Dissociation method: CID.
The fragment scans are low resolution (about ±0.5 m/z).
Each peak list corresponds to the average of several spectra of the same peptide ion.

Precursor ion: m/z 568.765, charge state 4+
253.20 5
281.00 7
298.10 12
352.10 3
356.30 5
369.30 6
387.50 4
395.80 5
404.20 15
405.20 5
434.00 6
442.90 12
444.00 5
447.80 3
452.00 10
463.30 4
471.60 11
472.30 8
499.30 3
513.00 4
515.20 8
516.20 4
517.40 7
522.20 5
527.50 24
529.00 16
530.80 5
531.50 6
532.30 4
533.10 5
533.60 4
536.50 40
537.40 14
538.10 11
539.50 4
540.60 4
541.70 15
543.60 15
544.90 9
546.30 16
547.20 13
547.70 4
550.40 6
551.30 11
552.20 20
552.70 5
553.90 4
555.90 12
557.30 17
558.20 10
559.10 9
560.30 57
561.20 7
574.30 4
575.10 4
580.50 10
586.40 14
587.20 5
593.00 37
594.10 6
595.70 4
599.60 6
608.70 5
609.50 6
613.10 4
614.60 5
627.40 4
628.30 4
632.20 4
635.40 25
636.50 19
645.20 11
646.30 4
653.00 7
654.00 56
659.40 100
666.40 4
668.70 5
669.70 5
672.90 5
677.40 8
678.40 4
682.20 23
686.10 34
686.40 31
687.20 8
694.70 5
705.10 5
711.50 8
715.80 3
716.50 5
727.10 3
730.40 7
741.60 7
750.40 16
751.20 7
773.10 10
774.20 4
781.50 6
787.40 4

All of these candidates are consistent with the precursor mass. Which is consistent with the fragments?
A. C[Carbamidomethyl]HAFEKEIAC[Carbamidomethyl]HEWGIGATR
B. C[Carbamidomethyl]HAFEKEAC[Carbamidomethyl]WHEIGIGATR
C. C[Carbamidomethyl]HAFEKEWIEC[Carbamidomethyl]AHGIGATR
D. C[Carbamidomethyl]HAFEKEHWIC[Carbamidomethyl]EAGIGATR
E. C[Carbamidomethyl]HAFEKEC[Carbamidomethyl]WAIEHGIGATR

(C)
Number of matched b and y ions: 20 for A, 21 for B, 27 for C, 21 for D and 25 for E.

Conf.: 0.99
What each peak is: y4+ = 404.20; y5+ = 517.40; y6+ = 574.30; y9++ = 471.60; y10++ = 536.50; y11++ = 593.00; y12++ = 686.10; y13++ = 750.40; y14+++ = 543.60; y17+++ = 659.40; b2+ = 298.10; b5+ = 645.20; b8++ = 544.90; y6-NH3+ = 557.30; y4+ iso1 = 405.20; b5+ iso1 = 646.30